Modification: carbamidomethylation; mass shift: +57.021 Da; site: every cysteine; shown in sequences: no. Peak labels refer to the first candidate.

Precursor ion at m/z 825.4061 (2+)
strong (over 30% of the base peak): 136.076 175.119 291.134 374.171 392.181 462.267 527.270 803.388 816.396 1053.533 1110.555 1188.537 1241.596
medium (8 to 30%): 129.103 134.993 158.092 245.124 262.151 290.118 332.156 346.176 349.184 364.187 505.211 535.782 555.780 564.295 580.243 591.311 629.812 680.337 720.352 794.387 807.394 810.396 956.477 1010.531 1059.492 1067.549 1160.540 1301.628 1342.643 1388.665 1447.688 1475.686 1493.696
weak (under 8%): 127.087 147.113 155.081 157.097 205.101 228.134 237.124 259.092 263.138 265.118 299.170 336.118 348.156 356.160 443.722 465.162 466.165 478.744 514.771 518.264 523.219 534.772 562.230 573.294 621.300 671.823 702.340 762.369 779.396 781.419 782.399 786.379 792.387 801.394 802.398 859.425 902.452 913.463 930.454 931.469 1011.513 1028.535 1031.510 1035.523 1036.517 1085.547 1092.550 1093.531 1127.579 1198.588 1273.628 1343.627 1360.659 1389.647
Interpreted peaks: precursor-H2O^2 816.396; y10-NH3 1110.555; b3 392.181; b3-H2O 374.171; y9-NH3^2 527.270; y9-NH3 1053.533; Y immonium 136.076; y1 175.119; b2 291.134; y4 462.267; b10 1188.537; y11-NH3 1241.596; y8-NH3 956.477; b4-H2O 505.211; y10^2 564.295; y5 591.311; y9^2 535.782; y10-NH3^2 555.780; b13 1475.686; y11^2 629.812; y6 720.352; a10 1160.540; b5 580.243; a13 1447.688; y2 262.151; b9 1059.492; y12-NH3 1342.643; y2-NH3 245.124; a3 364.187; y1-NH3 158.092; y12^2 680.337; y3-NH3 332.156; b11 1301.628; y3 349.184; b12 1388.665; internal-TMG 290.118; b4 523.219; y11-NH3^2 621.300; b8 930.454; b5-H2O 562.230; a2 263.138; y7-NH3 859.425; y12-NH3^2 671.823; y8-NH3^2 478.744; internal-GP 155.081; a11 1273.628; internal-GP-CO 127.087; y10 1127.579; y5-H2O 573.294; a12 1360.659; y6-H2O 702.340; internal-YT-CO 237.124; internal-YT 265.118; internal-EE 259.092; a8 902.452
Call: (fo)-VYTMGPPREELSSR
Confidence: 85%
Modifications: formylation on the N-terminus; Formula: C70H112N20O24S; Calculated mass: 1648.7879 Da; Error: +5.9 ppm; Matched intensity: 78%; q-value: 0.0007

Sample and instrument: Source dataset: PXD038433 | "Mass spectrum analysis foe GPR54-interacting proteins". The sample under study is from Mus musculus. Anti-Gpr54 co-IP from RAW264.7 whole-cell lysates; on-bead urea/DTT/iodoacetamide, trypsin digestion; nanoLC C18 (15 cm MagicC18) 100 min acetonitrile gradient; Q Exactive data-dependent top-10 MS/MS; Proteome Discoverer label-free search. The sample: strain: RAW264.7; material: macrophage cell line whole-cell lysate; time: 20 minutes; extract: anti-Gpr54 immunoprecipitation, on-bead tryptic digest. The digestion used trypsin. Measured on Q Exactive (HCD).